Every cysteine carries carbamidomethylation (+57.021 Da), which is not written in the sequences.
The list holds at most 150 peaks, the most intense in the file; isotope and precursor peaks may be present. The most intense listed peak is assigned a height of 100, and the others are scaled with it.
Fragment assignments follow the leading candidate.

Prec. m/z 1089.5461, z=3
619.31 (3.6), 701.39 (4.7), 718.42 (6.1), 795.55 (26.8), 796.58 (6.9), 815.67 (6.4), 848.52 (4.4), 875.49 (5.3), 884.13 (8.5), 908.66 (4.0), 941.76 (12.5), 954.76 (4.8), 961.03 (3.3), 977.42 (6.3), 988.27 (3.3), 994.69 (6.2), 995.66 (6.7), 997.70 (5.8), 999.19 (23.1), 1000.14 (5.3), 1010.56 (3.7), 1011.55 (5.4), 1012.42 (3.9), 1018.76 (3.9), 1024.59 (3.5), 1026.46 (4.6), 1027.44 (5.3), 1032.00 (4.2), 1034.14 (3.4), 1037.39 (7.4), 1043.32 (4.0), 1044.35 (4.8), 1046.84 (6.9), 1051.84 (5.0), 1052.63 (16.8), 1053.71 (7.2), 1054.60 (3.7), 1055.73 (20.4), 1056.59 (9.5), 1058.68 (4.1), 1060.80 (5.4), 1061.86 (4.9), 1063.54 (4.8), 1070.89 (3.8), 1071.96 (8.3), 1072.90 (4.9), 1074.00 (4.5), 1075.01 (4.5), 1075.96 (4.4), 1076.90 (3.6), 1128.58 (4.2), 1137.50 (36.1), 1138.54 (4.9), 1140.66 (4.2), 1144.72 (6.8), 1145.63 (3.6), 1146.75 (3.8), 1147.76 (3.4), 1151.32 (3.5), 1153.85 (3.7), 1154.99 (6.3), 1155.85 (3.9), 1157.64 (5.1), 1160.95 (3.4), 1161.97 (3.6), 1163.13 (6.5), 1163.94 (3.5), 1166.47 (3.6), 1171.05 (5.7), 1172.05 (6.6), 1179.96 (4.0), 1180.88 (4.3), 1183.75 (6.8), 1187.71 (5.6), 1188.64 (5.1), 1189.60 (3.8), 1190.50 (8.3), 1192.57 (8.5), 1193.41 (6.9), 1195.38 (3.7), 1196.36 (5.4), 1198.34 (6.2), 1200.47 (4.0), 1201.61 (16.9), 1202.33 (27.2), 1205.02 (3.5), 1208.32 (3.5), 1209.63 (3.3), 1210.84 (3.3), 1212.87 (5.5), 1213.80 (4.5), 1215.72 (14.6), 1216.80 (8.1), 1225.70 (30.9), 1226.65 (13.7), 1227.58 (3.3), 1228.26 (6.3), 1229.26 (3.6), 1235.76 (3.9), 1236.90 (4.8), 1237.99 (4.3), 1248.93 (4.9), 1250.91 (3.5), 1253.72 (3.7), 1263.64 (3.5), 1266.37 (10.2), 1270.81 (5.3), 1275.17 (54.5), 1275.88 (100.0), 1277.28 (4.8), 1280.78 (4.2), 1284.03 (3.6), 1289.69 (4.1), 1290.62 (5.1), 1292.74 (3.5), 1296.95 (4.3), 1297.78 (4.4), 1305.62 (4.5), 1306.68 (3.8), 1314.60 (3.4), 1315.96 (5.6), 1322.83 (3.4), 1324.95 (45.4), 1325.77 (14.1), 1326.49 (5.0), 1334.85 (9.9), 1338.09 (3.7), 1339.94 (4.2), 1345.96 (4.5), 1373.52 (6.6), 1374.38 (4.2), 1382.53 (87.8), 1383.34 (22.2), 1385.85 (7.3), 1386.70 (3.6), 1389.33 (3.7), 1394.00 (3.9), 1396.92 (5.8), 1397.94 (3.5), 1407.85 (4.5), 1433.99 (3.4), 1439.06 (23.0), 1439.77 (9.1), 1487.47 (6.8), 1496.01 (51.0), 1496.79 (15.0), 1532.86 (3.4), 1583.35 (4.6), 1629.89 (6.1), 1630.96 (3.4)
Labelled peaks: 619.31 = b5 | 718.42 = b6 | 795.55 = y7 | 796.58 = y7 isotope | 884.13 = y16++ | 908.66 = y8 | 941.76 = y17++ or b15++ | 995.66 = y9 | 999.19 = y18++ | 1052.63 = y10 | 1053.71 = y10 isotope | 1055.73 = y19++ | 1137.50 = y20++ | 1157.64 = b9 | 1192.57 = y21-H2O++ | 1201.61 = y21++ | 1215.72 = y11 | 1216.80 = y11 isotope | 1266.37 = y22-H2O++ | 1275.17 = y22++ | 1324.95 = y23++ | 1334.85 = b23++ | 1382.53 = y24++ | 1439.06 = y25++ | 1496.01 = y26++ | 1532.86 = y14 | 1629.89 = y15 | 1630.96 = y15 isotope
Leading candidate: LYNLDVFEYLDDHPFGLYGSIPVMLAHK
Certainty: almost certain
Runners-up: n/a
Elemental formula: C155H224N34O42S
Backbone bonds with an ion: 18 of 27

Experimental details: The sample is from Chlamydomonas reinhardtii. Sample conditions: run type: fraction series; material: whole cells; fraction: 50. For digestion, trypsin was used. Tandem mass spectra were obtained by CID. Fragment m/z values are accurate only to about 0.5.